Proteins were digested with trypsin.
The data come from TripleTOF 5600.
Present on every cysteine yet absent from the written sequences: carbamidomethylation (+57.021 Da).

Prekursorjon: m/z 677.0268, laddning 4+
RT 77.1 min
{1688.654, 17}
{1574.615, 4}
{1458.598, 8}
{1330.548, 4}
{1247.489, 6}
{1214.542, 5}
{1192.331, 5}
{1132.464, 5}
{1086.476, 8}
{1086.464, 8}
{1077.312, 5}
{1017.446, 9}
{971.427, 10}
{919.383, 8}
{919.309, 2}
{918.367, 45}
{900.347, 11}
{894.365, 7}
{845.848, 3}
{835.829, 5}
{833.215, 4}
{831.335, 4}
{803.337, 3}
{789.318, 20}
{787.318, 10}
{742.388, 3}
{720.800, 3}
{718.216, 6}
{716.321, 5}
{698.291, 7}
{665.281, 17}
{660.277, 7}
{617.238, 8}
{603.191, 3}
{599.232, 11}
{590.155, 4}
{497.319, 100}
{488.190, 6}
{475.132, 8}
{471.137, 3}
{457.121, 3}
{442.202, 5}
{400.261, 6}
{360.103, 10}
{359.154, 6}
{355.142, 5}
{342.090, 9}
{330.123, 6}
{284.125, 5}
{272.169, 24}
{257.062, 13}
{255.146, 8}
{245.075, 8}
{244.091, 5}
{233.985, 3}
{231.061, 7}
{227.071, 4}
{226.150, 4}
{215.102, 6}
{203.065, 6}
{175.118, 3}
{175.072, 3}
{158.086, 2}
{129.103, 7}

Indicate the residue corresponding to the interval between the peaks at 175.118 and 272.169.
The step is 97.051; proline (P) has residue mass 97.053 and matches it.

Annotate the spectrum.
y1 +R	175.12
y2 +P	272.17
y3 +K	400.26
y4 +P	497.32
y8	971.43
y9 +D	1086.46
y10 +Q	1214.54
y11++ +D	665.28
y12 +E	1458.60
y13++ +D	787.32
y14 +D	1688.65
y15++ +V	894.37
b2 +DS	203.07
b6	660.28
b7 +E	789.32
b8 +E	918.37
b9 +V	1017.45
b10 +D	1132.46
b11 +D	1247.49
y2-NH3	255.15
y12-H2O++	720.80
y14-H2O++	835.83
b3-H2O	284.13
b8-H2O	900.35
a2	175.07
VD internal	215.10
DD internal	231.06
DQ internal	244.09
DE internal	245.08
DDE-H2O internal	342.09
KDD internal	359.15
DDE internal	360.10
DDED internal	475.13

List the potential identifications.
DSVKDDEEVDDEDQDDDEDPKPR (near certain, 99%)